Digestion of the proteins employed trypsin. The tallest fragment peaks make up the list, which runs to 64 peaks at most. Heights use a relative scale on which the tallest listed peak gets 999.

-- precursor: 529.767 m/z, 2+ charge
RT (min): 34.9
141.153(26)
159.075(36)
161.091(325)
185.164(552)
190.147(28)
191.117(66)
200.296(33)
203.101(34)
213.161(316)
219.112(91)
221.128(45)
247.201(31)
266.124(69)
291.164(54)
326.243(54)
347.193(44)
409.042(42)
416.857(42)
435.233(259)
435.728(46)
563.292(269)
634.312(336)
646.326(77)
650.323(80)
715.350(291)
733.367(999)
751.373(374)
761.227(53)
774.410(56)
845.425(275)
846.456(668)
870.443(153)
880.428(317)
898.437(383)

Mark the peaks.
161.09 (y(2) +AA), 435.23 (b(4)), 563.29 (b(5) +Q), 650.32 (b(6) +S), 751.37 (b(7) +T), 898.44 (b(8) +F), 733.37 (b(7)-H2O), 880.43 (b(8)-H2O), 870.44 (a(8)), 191.12 (int. FA-CO), 219.11 (int. FA), 266.12 (int. HQ)

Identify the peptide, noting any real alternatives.
SPLHQSTFAA
Estimated confidence: confident, 99%
Other candidates: -

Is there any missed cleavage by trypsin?
There are none.

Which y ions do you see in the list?
y2.

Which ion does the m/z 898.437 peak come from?
m/z 898.437, ion b(8), the first 8 residues (SPLHQSTF), charge 1+.